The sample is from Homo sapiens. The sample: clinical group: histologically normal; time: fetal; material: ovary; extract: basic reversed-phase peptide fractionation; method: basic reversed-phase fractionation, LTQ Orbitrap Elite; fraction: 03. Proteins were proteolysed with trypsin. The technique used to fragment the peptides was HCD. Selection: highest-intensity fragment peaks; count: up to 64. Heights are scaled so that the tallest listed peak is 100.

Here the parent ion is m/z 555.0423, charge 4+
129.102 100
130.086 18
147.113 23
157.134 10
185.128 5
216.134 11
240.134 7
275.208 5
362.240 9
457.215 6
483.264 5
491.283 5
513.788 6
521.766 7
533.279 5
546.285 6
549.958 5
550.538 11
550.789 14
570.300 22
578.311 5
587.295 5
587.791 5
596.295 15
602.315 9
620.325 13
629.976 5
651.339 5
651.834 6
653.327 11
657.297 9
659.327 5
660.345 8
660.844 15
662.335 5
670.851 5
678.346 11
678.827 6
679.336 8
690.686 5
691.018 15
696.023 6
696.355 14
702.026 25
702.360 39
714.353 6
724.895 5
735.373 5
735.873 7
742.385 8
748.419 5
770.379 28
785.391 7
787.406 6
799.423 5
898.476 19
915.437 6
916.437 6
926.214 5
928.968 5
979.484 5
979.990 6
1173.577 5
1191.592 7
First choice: IANRDAEKKEGQEKEESKK (confidence 0.99)
Mods: none
Formula: C91H157N29O35
Mass error: +0.2 ppm
Bond coverage: 14 of 18
Protein: 26S proteasome non-ATPase regulatory subunit 7 (PSMD7, P51665)
Residues: 280-298
Species: Homo sapiens
Neutral mass: 2216.140 Da
Peaks accounted for: y1 +K at 147.113; y2 +K at 275.208; y3 +S at 362.240; y4 +E at 491.283; y5 +E at 620.325; y6 +K at 748.419; y10 at 1191.592; y10++ at 596.295; y11++ +K at 660.345; y12+++ +K at 483.264; y14+++ +AE at 549.958; y17+++ +NRD at 678.346; y18+++ +A at 702.026; b2 +IA at 185.128; b5 +NRD at 570.300; b7 +AE at 770.379; b8 +K at 898.476; b9++ +K at 513.788; b10++ +E at 578.311; b12++ +GQ at 670.851; b13++ +E at 735.373; b14++ +K at 799.423; b14+++ at 533.279; b18+++ at 691.018; y1-H2O at 129.102; y1-NH3 at 130.086; y5-H2O at 602.315; y10-H2O at 1173.577; y10-H2O++ at 587.295; y11-H2O++ at 651.339; y11-NH3++ at 651.834; b12-NH3++ at 662.335; a2 at 157.134; a7 at 742.385; prec-H2O++++ at 550.538; prec-NH3++++ at 550.789; internal-SK at 216.134; internal-ANRD at 457.215; y10-H2O++ isotope at 587.791; y18+++ isotope at 702.360; b13++ isotope at 735.873